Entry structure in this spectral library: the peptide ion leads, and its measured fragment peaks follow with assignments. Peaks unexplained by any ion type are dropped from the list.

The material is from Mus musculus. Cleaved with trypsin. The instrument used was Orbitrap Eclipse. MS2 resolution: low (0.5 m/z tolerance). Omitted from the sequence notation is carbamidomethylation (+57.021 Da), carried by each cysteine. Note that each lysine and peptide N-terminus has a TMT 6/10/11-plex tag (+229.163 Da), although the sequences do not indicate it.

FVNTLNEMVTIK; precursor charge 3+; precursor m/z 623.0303
[346.45] 98 <b_4 2+>
[376.42] 699 <y_1>
[448.46] 31 <a_2>
[459.98] 54 <b_6 2+>
[476.45] 167 <b_2>
[477.52] 36 <b_2 13C>
[489.54] 357 <y_2>
[490.63] 120 <y_2 13C>
[524.73] 357 <b_7 2+>
[590.54] 999 <y_3 or b_3>
[673.46] 123 <b_4-H2O>
[689.60] 288 <y_4>
[690.48] 115 <y_4 13C>
[691.43] 586 <b_4>
[804.50] 320 <b_5>
[820.52] 82 <y_5>
[918.53] 164 <b_6>
[919.51] 116 <b_6 13C>
[949.59] 28 <y_6>
[950.57] 17 <y_6 13C>
[1047.57] 292 <b_7>
[1048.53] 233 <b_7 13C>
[1063.62] 32 <y_7>
[1064.63] 26 <y_7 13C>
[1178.60] 57 <b_8>
[1179.61] 52 <b_8 13C>
Posterior probability: 99%